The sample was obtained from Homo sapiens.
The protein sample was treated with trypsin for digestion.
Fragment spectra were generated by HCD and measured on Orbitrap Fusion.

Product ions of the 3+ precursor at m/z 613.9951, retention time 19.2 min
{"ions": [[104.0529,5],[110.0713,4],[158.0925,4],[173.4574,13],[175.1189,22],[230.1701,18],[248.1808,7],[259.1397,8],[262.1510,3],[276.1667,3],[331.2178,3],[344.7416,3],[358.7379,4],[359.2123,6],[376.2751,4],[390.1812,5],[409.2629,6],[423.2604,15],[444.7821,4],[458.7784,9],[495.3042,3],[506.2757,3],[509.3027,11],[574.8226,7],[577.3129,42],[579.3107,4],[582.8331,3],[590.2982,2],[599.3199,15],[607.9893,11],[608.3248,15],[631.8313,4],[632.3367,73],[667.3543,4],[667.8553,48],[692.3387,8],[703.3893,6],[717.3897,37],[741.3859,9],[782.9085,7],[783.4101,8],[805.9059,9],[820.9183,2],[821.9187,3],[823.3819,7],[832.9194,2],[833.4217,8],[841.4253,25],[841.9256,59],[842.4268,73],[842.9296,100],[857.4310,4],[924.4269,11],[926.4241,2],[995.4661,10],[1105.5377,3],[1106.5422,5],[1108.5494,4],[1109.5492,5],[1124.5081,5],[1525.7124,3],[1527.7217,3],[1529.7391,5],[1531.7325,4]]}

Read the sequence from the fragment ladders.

With a charge of 3+, the precursor at m/z 613.9951 amounts to 1838.963 Da as a neutral molecule.

y series (read from the C-terminus; start 19.018, water plus a proton):
y1 175.1189: +156.1011 = R
y2 276.1667: +101.0478 = T
y4 506.2757: +230.1090 = a gap consistent with E + T, or M + V
y5 577.3129: +71.0372 = A
y6 692.3387: +115.0258 = D
y7 823.3819: +131.0432 = M
y8 924.4269: +101.0450 = T
y9 995.4661: +71.0392 = A
y10 1124.5081: +129.0420 = E
Final y -> MH+: 715.46 = a gap consistent with E + K(+229.16), after taking off the terminal +229.16

Reading, N- to C-terminus: <gap 715.46>EATMDA<gap 230.1090>TR (unresolved stretches are given as masses).

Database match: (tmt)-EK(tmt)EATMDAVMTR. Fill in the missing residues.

715.46 Da is (tmt)-EK(tmt), whose residues add up to 715.463.
230.1090 Da is VM, whose residues add up to 230.109.
Its calculated mass is 1838.964 Da, and the precursor gives 1838.963.

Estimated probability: 0.99
Peak annotations: 104.0529 = immonium M; 158.0925 = y1-NH3; 175.1189 = y1; 230.1701 = whole tag; 259.1397 = y2-NH3; 276.1667 = y2; 331.2178 = a1; 358.7379 = b2 2+; 359.2123 = b1; 390.1812 = y3-NH3; 423.2604 = b3 2+; 458.7784 = b4 2+; 506.2757 = y4; 509.3027 = b5 2+; 574.8226 = b6 2+; 577.3129 = y5; 607.9893 = parent-H2O 3+; 608.3248 = parent-NH3 3+; 632.3367 = b7 2+; 667.8553 = b8 2+; 692.3387 = y6; 717.3897 = b9 2+; 741.3859 = y11 2+; 782.9085 = b10 2+; 783.4101 = b10 2+ M+1; 823.3819 = y7; 924.4269 = y8; 995.4661 = y9; 1124.5081 = y10